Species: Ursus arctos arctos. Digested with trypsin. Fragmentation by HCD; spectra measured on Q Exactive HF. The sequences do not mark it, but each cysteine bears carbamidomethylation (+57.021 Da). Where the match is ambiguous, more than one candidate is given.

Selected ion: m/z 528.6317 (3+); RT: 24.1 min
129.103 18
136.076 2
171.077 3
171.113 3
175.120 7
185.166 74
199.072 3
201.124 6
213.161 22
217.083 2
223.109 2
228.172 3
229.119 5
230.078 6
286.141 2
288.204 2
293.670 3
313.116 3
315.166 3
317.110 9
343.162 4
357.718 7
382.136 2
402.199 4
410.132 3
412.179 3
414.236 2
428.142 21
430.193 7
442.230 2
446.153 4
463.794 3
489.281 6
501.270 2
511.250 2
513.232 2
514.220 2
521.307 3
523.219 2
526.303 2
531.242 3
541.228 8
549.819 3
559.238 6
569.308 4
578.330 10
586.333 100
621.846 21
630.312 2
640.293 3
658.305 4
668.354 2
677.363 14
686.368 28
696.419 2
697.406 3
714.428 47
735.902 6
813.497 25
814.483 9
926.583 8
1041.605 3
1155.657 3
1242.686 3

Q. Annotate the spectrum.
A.
ion	m/z
y1 +R	175.12
y2 +L	288.20
y5 +GGS	489.28
y6 +P	586.33
y6^2	293.67
y7 +K	714.43
y7^2	357.72
y8 +V	813.50
y9 +L	926.58
y9^2	463.79
y10 +D	1041.61
y10^2	521.31
y11^2 +G	549.82
y12 +G	1155.66
y12^2	578.33
y13 +S	1242.69
y13^2	621.85
y14^2 +E	686.37
y15^2 +V	735.90
b2 +LV	213.16
b7	658.31
y6-NH3	569.31
y7-H2O	696.42
y7-NH3	697.41
y14-H2O^2	677.36
b7-H2O	640.29
a2	185.17
a7	630.31
int. ES-H2O	199.07
int. SL	201.12
int. ES	217.08
int. VK	228.17
int. VE	229.12
int. GGD	230.08
int. GDL	286.14
int. GGSL	315.17
int. SGGD	317.11
int. GGDL	343.16

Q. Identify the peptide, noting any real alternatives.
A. LVESGGDLVKPGGSLR
Probability: 0.99
Could also be: none

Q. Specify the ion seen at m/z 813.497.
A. m/z 813.497 = y8; the last 8 residues (VKPGGSLR), charge 1+.

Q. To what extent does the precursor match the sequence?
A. The error is +3.4 ppm relative to the theoretical m/z of 528.6299.